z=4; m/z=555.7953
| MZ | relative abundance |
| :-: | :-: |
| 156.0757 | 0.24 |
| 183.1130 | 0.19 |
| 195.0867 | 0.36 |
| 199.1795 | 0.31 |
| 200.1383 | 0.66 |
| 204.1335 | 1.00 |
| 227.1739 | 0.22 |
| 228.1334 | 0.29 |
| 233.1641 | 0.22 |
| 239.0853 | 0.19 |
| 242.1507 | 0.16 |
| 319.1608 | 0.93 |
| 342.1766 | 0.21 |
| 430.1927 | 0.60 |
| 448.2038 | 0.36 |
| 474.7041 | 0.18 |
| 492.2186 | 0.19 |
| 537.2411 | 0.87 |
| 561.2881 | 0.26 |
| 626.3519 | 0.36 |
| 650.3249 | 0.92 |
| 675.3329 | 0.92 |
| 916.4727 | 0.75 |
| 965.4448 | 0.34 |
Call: GHLDNISNNLLIGAINIEN[Deamidated]GK
Confidence: 99%
Other possibilities: none in contention
Elemental formula: C95H158N28O33 | Theoretical neutral mass: 2219.1546 Da | Precursor error: -1.1 ppm | Share of listed intensity explained: 85% | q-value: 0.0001 | From protein: Aconitate hydratase, mitochondrial (Aco2, Q99KI0) | Protein positions: 608-628 | Organism: Mus musculus | Residues the ladder does not order: G1-H2, L3-N5, S7-N9, G13-I15, G20-K21
Interpreted peaks:
204.1335	y2 +GK
319.1608	y3 +N[Deamidated]
448.2038	y4 +E
561.2881	y5 +I
675.3329	y6 +N
916.4727	y9 +GAI
195.0867	b2 +GH
537.2411	b5 +LDN
650.3249	b6 +I
965.4448	b9 +SNN
430.1927	y4-H2O
199.1795	int. LL-CO
200.1383	int. NI-CO
227.1739	int. LL
228.1334	int. NI
242.1507	int. IGA
342.1766	int. NNL

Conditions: Taxonomy: Mus musculus. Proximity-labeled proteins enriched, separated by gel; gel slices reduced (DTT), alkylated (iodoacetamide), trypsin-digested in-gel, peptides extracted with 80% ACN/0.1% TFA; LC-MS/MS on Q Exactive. Digestion: trypsin. Instrument: Q Exactive; fragmentation: HCD.